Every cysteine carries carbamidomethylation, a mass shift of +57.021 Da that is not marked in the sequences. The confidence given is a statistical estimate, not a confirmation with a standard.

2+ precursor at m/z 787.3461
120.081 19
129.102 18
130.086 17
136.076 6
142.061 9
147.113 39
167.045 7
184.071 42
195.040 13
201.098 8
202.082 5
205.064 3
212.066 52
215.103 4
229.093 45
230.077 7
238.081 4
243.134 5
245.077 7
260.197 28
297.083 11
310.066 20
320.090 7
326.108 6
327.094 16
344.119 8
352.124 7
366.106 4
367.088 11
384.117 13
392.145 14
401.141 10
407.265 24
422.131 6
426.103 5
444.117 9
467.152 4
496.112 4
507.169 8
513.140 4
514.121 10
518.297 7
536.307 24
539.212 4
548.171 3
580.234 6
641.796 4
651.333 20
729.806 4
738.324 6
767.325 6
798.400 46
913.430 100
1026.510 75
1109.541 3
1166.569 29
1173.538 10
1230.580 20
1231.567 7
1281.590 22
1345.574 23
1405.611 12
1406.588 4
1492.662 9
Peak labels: 147.113 -> y1, 260.197 -> y2, 407.265 -> y3, 536.307 -> y4, 651.333 -> y5, 798.400 -> y6, 913.430 -> y7, 1026.510 -> y8, 1173.538 -> y9, 1230.580 -> y10, 229.093 -> b2, 344.119 -> b3, 401.141 -> b4, 548.171 -> b5, 129.102 -> y1-H2O, 130.086 -> y1-NH3, 518.297 -> y4-H2O, 1166.569 -> y10-CH4SO, 1281.590 -> y11-CH4SO, 212.066 -> b2-NH3, 326.108 -> b3-H2O, 327.094 -> b3-NH3, 384.117 -> b4-NH3, 201.098 -> a2, 202.082 -> internal-ND-CO, 205.064 -> internal-GM[+15.9949], 230.077 -> internal-ND, 245.077 -> internal-DE, 320.090 -> internal-DGM[+15.9949], 392.145 -> internal-FDE, 507.169 -> internal-DFDE, 539.212 -> internal-FDEF, 120.081 -> Imm-F
Potential peptides:
1) NNDGM[+15.9949]LDFDEFLK, confident, 99%
Modified residues: oxidation on M5 | Elemental formula: C68H100N16O25S | Theoretical neutral mass: 1572.6766 Da | Source protein: Troponin C, skeletal muscle (tnnc2.2, Q9I8U8) | Position in protein: 142-154 | Observed mass: 1572.678 Da | Stretches of unproven order: none

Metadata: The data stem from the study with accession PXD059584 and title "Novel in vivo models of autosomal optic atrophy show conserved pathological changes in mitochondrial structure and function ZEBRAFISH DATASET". Sample: Danio rerio. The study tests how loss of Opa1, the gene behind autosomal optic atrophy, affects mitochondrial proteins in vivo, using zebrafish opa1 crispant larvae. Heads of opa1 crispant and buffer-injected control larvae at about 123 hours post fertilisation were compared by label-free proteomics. Experimental condition: material: larval heads. Proteolysis was carried out with trypsin. MS/MS acquired on Q Exactive. Multiply charged fragments may be listed at their singly charged m/z, since the data were charge-deconvoluted.